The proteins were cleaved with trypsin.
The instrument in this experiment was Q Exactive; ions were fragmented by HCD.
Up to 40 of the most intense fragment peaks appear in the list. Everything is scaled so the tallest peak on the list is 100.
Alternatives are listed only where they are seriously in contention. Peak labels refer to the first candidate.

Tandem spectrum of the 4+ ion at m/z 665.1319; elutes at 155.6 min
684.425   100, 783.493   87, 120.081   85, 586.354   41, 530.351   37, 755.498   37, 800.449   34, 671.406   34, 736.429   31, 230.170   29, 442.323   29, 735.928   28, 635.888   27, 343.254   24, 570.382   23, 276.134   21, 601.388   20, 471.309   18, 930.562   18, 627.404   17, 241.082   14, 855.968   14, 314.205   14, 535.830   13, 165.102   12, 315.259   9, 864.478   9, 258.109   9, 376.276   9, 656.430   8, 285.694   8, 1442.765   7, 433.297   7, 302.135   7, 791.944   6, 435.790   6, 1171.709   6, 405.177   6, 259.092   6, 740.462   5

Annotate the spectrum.
376.28 -> y1+ +K[+229.1629] | 433.30 -> y2+ +G | 530.35 -> y3+ +P | 601.39 -> y4+ +A | 435.79 -> y6++ +LR | 471.31 -> y7++ +A | 535.83 -> y8++ +E | 1171.71 -> y9+ +T | 586.35 -> y9++ | 635.89 -> y10++ +V | 671.41 -> y11++ +A | 735.93 -> y12++ +E | 800.45 -> y13++ +E | 864.48 -> y14++ +Q | 343.25 -> b1+ +[+229.1629]-L | 442.32 -> b2+ +V | 570.38 -> b3+ +Q | 627.40 -> b4+ +G | 684.43 -> b5+ +G | 783.49 -> b6+ +V | 930.56 -> b7+ +F | 740.46 -> y5-NH3+ | 855.97 -> y14-NH3++ | 315.26 -> a1+ | 656.43 -> a5+ | 755.50 -> a6+ | 241.08 -> int EE-H2O | 258.11 -> int QE | 259.09 -> int EE | 276.13 -> int FQ | 302.14 -> int TEA | 405.18 -> int FQE | 120.08 -> Imm-F | 230.17 -> cleaved tag | 736.43 -> y12++ M+1

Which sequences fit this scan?
[+229.1629]-LVQGGVFQEEAVTEALRAPGK[+229.1629]
Estimated probability: 99%

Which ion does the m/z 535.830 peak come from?
The peak at m/z 535.830 is the ion y8++, which here means the last 8 residues (EALRAPGK), charge 2+.

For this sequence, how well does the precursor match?
Using the theoretical m/z of 665.1311, one obtains an error of +1.2 ppm.